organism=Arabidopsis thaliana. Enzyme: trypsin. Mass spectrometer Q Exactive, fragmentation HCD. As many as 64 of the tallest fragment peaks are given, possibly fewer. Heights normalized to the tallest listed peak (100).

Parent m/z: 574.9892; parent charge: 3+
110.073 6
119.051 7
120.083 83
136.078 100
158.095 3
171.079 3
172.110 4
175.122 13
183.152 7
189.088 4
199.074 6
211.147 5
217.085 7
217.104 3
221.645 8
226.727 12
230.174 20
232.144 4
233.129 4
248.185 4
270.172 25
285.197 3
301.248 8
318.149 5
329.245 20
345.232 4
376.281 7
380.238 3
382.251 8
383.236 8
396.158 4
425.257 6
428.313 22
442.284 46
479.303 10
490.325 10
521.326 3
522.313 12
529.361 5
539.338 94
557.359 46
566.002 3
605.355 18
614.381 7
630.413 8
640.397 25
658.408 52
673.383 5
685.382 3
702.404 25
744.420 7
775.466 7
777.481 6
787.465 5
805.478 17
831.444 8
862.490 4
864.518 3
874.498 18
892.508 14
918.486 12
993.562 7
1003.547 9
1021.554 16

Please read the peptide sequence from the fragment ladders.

Precursor at m/z 574.9892 and 3+, hence neutral mass 1721.946 Da.

y series, reading in from the C-terminus, initial value water plus a proton (19.018):
y1 175.122: +156.104 = R
y2 232.144: +57.022 = G
y3 345.232: +113.088 = L/I
y4 442.284: +97.052 = P
y5 539.338: +97.054 = P
y6 702.404: +163.066 = Y
y7 831.444: +129.040 = E
y8 918.486: +87.042 = S
End of the y ladder to MH+: 804.47 = unidentified residues

Stepping through the b ions from the N-terminus, beginning from a proton (1.007):
b1 329.245: +328.238 = V with the terminal +229.16
b2 428.313: +99.068 = V
b3 557.359: +129.046 = E
b4 658.408: +101.049 = T
b5 805.478: +147.070 = F
b6 892.508: +87.030 = S
b7 1021.554: +129.046 = E

It matches [TMT6plex]-VVETFSEYPPLGR, which is 1721.919 Da by calculation. These steps cannot tell L from I.

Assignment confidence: 99%
Fragment annotation: 120.083: imm F; 136.078: imm Y; 158.095: y1-NH3; 175.122: y1; 183.152: internal-PL-CO; 189.088: internal-SE-CO; 199.074: internal-SE-H2O; 211.147: internal-PL; 217.085: internal-SE; 221.645: y4++; 230.174: intact tag; 232.144: y2; 270.172: y5++; 301.248: a1; 329.245: b1; 345.232: y3; 425.257: y4-NH3; 428.313: b2; 442.284: y4; 522.313: y5-NH3; 529.361: a3; 539.338: y5; 557.359: b3; 630.413: a4; 640.397: b4-H2O; 658.408: b4; 685.382: y6-NH3; 702.404: y6; 777.481: a5; 787.465: b5-H2O; 805.478: b5; 831.444: y7; 864.518: a6; 874.498: b6-H2O; 892.508: b6; 918.486: y8; 993.562: a7; 1003.547: b7-H2O; 1021.554: b7